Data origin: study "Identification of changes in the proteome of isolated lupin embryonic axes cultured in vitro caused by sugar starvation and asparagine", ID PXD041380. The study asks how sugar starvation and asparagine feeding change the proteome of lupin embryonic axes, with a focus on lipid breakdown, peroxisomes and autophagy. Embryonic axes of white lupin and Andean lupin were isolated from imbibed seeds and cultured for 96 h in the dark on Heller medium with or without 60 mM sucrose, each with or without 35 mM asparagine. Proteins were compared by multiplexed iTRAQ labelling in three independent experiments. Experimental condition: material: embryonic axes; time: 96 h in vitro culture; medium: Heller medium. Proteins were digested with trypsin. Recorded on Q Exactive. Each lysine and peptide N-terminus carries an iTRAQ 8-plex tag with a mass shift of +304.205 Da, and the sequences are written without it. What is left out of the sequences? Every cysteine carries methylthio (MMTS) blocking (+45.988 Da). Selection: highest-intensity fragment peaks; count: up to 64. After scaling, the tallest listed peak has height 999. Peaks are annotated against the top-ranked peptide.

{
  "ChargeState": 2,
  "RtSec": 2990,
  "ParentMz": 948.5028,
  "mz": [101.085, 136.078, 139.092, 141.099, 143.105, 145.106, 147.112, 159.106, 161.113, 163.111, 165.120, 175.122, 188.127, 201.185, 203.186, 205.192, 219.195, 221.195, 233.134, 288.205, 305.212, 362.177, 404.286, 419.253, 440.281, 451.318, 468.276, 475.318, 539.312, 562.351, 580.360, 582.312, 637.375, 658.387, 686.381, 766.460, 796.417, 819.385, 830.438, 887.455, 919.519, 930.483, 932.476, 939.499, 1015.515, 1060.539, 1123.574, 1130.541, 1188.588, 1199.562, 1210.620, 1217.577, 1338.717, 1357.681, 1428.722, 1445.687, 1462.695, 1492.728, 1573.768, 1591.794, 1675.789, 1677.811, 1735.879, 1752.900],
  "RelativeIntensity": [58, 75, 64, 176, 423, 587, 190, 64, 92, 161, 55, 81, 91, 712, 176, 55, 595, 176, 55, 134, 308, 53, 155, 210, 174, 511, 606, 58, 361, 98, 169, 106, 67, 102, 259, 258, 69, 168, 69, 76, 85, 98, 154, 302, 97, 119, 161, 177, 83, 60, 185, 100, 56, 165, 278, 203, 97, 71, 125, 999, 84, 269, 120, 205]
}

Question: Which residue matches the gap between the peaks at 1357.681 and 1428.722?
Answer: gap=71.041; residue=alanine (A); residue mass=71.037

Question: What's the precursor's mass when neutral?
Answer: From (m/z − 1.00728) × 2 we get 1894.991 Da.

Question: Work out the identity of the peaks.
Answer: imm. Y = 136.078, intact tag = 305.212, a1 = 440.281, y1 = 451.318, b1 = 468.276, b2 = 539.312, y2-H2O = 562.351, y2 = 580.360, a3 = 658.387, b3 = 686.381, y4 = 766.460, b5 = 830.438, b6 = 887.455, precursor-H2O++ = 939.499, b7 = 1015.515, b8 = 1130.541, b9-H2O = 1199.562, y9 = 1210.620, b9 = 1217.577, y10 = 1357.681, y11 = 1428.722, b11 = 1445.687

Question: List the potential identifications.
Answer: YAFSGGQDSVEK
Reliability: 0.99

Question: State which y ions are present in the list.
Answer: y1, y2, y4, y9, y10 and y11.

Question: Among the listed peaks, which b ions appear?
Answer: b1, b2, b3, b5, b6, b7, b8, b9 and b11.

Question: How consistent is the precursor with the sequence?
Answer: The theoretical m/z is 948.5016, which gives an error of +1.3 ppm.

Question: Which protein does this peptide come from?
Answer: Tryptophan--tRNA ligase, cytoplasmic (Lalb_Chr21g0312861, A0A6A4NR07, Lupinus albus), residues 313 to 324 (not unique: other genes encoding it, 1).